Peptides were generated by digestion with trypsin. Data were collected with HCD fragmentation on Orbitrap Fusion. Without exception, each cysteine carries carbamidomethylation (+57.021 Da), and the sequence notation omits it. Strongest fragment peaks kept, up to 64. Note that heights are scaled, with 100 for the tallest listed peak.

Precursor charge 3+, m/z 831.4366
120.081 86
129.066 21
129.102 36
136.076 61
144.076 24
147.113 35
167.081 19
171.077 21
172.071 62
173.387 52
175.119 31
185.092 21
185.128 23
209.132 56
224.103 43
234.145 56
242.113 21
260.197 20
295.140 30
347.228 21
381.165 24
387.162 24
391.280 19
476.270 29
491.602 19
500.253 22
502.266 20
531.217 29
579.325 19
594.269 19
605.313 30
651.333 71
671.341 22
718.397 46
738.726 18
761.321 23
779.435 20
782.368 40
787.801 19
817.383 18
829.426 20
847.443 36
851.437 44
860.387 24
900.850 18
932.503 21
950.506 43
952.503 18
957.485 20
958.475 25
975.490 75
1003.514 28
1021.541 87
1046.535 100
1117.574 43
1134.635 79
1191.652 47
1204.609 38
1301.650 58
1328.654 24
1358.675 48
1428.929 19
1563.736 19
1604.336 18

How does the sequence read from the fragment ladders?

Precursor m/z = 831.4366, charge = 3+, neutral mass = 2491.288 Da.

y-ion ladder, read starting at the C-terminus, from H2O plus a proton (19.018):
y1 147.113: +128.095 = K
y2 234.145: +87.032 = S
y3 347.228: +113.083 = L/I
y4 476.270: +129.042 = E
y5 605.313: +129.043 = E
y6 718.397: +113.084 = L/I
y7 847.443: +129.046 = E
y8 975.490: +128.047 = Q
y9 1046.535: +71.045 = A
y10 1117.574: +71.039 = A
y11 1204.609: +87.035 = S
y12 1301.650: +97.041 = P
y13 1358.675: +57.025 = G
From the last y ion up to MH+: 1133.62 = a stretch that the mass alone does not identify

b series read N-terminus first; origin at a proton (1.007):
b ion 172.071: +171.064 = possibly G + N (order not shown)
b ion 387.162: +215.091 = possibly N + T, or Q + S (order not shown)
b ion 851.437: +464.275 = a stretch that the mass alone does not identify
b ion 950.506: +99.069 = V
b ion 1021.541: +71.035 = A
b ion 1134.635: +113.094 = L/I
b ion 1191.652: +57.017 = G

Together the steps give [171.064 Da][215.091 Da][464.275 Da]VALGPSAAQELEELSK, with each open stretch written as its mass. I and L are not distinguished.

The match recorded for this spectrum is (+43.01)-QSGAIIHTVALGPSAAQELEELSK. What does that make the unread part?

171.064 = (+43.01)-Q (calculated 171.064)
215.091 = SGA (calculated 215.091)
464.275 = IIHT (calculated 464.275)
Whole peptide: calculated 2491.292 Da, measured 2491.288.

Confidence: 0.90
Assigned peaks: 129.066 -> GA internal, 129.102 -> y1-H2O, 144.076 -> a1, 147.113 -> y1, 167.081 -> PS-H2O internal, 172.071 -> b1, 185.092 -> PS internal, 185.128 -> AI internal, 224.103 -> GPS-H2O internal, 234.145 -> y2, 242.113 -> GPS internal, 347.228 -> y3, 387.162 -> b4, 476.270 -> y4, 502.266 -> b10-H2O 2+, 605.313 -> y5, 651.333 -> y12 2+, 718.397 -> y6, 829.426 -> y7-H2O, 847.443 -> y7, 851.437 -> b8, 932.503 -> b9-H2O, 950.506 -> b9, 957.485 -> y8-H2O, 958.475 -> y8-NH3, 975.490 -> y8, 1021.541 -> b10, 1046.535 -> y9, 1117.574 -> y10, 1134.635 -> b11, 1191.652 -> b12, 1204.609 -> y11, 1301.650 -> y12, 1358.675 -> y13